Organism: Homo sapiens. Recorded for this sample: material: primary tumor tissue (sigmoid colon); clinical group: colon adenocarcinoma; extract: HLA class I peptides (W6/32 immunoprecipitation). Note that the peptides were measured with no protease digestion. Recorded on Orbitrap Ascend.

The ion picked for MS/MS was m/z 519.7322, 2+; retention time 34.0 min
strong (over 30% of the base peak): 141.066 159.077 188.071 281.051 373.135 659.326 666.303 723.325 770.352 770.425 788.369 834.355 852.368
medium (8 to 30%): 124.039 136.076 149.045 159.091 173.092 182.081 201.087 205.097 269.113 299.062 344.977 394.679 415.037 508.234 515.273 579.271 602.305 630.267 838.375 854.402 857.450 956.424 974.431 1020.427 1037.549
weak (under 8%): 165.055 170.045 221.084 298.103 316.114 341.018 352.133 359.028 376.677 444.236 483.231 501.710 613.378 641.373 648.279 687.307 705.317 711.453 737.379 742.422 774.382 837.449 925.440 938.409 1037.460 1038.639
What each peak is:
| m/z | ion |
|---|---|
| 205.097 | y1 +W |
| 838.375 | y7 |
| 201.087 | b2 +AE |
| 705.317 | b7 |
| 834.355 | b8 +E |
| 774.382 | y7-CH4SO |
| 687.307 | b7-H2O |
| 173.092 | a2 |
| 159.091 | imm W |
Hits:
  AEAM(ox)KGTEW (confidence 85%)
Mods: oxidation on M4; Chemical formula: C44H67N11O16S; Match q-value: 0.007; Order not fixed by the main ion series: A1-E2, A3-T7
Probable co-eluting peptide: GEEGSARM(ox)W/2 at m/z 519.72, with b3 316.114, y2 352.133, b4 373.135, y3 508.234, y4 579.271, y5 666.303, y6 723.325, y7 852.368